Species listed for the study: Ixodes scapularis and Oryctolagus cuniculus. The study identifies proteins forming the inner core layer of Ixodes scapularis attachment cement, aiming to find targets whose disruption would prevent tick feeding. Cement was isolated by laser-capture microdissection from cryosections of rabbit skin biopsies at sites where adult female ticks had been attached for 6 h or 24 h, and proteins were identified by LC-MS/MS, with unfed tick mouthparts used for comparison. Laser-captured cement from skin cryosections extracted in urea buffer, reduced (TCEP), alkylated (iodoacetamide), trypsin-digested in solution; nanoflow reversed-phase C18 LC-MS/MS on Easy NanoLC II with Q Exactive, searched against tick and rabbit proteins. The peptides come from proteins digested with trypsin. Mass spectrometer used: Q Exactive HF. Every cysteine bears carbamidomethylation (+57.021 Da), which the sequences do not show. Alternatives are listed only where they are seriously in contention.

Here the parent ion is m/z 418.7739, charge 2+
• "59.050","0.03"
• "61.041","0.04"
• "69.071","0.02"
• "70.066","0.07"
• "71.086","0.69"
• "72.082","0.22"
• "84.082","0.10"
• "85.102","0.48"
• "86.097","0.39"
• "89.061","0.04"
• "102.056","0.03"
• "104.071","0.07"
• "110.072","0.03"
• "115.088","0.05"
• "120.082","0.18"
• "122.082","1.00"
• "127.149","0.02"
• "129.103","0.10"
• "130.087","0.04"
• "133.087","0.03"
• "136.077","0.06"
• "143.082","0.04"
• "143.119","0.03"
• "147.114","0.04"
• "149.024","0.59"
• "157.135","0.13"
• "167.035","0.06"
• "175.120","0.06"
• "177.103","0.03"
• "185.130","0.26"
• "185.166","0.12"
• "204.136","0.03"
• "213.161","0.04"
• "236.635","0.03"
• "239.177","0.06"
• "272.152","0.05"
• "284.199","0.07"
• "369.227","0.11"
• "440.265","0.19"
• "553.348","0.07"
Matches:
1. LAVIAPPR | 99%
Molecular formula: C39H69N11O9
Theoretical neutral mass: 835.5280 Da
Precursor error: +6.3 ppm
Bonds covered: 5 of 7
From protein: Putative basement membrane-specific heparan sulfate proteoglycan core protein-like isoform x6 (A0A4D5S4Z5)
Position in protein: 2080-2087
Species: Ixodes scapularis
Precursor neutral mass: 835.533 Da
Assignments: 86.097 -> imm(L/I), 185.130 -> b2, 72.082 -> imm(V), 440.265 -> y4, 157.135 -> a2, 369.227 -> y3, 553.348 -> y5, 70.066 -> imm(P), 284.199 -> b3, 175.120 -> y1